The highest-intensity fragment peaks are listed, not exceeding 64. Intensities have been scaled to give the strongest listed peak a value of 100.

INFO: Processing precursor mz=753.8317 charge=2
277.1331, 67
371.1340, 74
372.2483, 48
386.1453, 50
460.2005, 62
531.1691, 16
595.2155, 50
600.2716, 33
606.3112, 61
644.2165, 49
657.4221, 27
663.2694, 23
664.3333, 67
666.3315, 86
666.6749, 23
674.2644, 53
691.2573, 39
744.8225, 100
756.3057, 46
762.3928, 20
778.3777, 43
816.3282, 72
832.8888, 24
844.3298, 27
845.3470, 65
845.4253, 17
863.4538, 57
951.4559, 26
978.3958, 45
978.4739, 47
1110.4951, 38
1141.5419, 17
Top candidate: YSDYDTVGGDSTVK
Assignment confidence: good, 90%
Close rivals: none in contention
Modified residues: none | Chemical formula: C64H95N15O27 | Precursor mass error: -2.2 ppm | Explained intensity: 27% | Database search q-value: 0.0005 | Source protein: TonB-dependent outer membrane receptor (CCNA_01695, A0A0H3C771) | Stretches of unproven order: Y1-D3, G9-K14
Marked peaks: 606.31 y6 | 762.39 y8 +VG | 863.45 y9 +T | 978.47 y10 +D | 1141.54 y11 +Y | 644.22 b5 | 844.33 b7 +TV | 845.43 y9-H2O | 744.82 precursor-H2O++

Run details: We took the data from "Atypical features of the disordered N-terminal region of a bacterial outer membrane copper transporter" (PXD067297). organism=Caulobacter vibrioides NA1000. Caulobacter vibrioides strains with mutated or truncated PcoB (outer membrane copper transporter) and PcoA were compared by proteomics of periplasmic/outer membrane fractions. The study asks how the PcoB N-terminal domain affects PcoA and PcoB abundance and stability. Sample details: strain: NA1000; medium: PYE. The protein sample was treated with trypsin for digestion. Note that the instrument was timsTOF Pro.